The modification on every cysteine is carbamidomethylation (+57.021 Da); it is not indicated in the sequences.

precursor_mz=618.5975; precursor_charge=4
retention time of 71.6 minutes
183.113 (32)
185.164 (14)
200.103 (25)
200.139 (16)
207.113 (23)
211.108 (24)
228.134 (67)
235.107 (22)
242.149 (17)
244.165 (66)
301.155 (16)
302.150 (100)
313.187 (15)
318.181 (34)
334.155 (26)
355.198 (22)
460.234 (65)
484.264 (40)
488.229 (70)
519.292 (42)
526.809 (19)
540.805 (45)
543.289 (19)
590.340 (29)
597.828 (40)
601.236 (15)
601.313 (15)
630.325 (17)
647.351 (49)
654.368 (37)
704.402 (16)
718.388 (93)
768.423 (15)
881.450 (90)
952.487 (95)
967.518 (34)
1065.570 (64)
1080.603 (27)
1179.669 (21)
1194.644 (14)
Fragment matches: 244.165 (y2), 519.292 (y4), 647.351 (y5), 718.388 (y6), 881.450 (y7), 952.487 (y8), 1065.570 (y9), 228.134 (b2), 1194.644 (b11), 597.828 (b11^2+), 654.368 (b12^2+), 355.198 (y3-NH3), 630.325 (y5-NH3), 211.108 (b2-NH3), 200.139 (a2), 200.103 (int. AQ), 207.113 (int. AY-CO), 235.107 (int. AY), 242.149 (int. QL), 313.187 (int. LAQ)
Call: LNPNDTKVLAQLVIAYAQFQPK 90%
Modified residues: none; Formula: C114H183N29O32; Calculated mass: 2470.3584 Da; Precursor error: +1.0 ppm; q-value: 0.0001; Protein: Signal recognition particle subunit SRP72 (Srp72, Q5BHY9); Location: 470-491; Species: Drosophila melanogaster; Measured neutral mass: 2470.361 Da; Order not fixed by the main ion series: L1-N2, P3-Q11, F19-Q20, P21-K22

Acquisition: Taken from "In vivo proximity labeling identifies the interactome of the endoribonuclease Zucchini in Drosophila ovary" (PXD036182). Organism(s): Drosophila melanogaster. The sample: material: ovary; genotype: transgenic Zucchini-TurboID; treatment: bait: Zucchini-TurboID; extract: streptavidin-enriched biotinylated peptides. Proteins were proteolysed with trypsin. Spectra from Orbitrap Eclipse, fragmentation method HCD.